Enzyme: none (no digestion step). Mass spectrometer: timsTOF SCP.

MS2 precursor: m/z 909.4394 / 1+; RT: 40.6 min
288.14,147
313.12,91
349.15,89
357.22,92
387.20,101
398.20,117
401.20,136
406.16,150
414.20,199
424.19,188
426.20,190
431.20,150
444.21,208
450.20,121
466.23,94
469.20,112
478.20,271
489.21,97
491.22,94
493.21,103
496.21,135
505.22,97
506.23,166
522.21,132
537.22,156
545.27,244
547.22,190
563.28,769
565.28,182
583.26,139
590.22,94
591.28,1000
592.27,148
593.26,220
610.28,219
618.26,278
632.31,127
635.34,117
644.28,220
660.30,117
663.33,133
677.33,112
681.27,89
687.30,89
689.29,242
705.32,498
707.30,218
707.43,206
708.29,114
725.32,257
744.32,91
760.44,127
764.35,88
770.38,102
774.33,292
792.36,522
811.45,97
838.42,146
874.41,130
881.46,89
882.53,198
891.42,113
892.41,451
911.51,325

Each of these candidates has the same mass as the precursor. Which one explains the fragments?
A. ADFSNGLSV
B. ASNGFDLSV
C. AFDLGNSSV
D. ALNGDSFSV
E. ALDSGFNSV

The answer is E. Matching b and y ions: 3 for A, 3 for B, 3 for C, 4 for D and 9 for E.

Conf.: 99%
Annotation: y4 (466.23), y6 (610.28), y7 (725.32), y8 (838.42), b4 (387.20), b5 (444.21), b6 (591.28), b7 (705.32), b8 (792.36), y5-NH3 (506.23), y6-H2O (592.27), y6-NH3 (593.26), y7-H2O (707.30), y7-NH3 (708.29), b5-H2O (426.20), b7-H2O (687.30), b8-H2O (774.33), a6 (563.28), a7 (677.33), a8 (764.35), p-H2O (891.42), p-NH3 (892.41), internal FNS (349.15)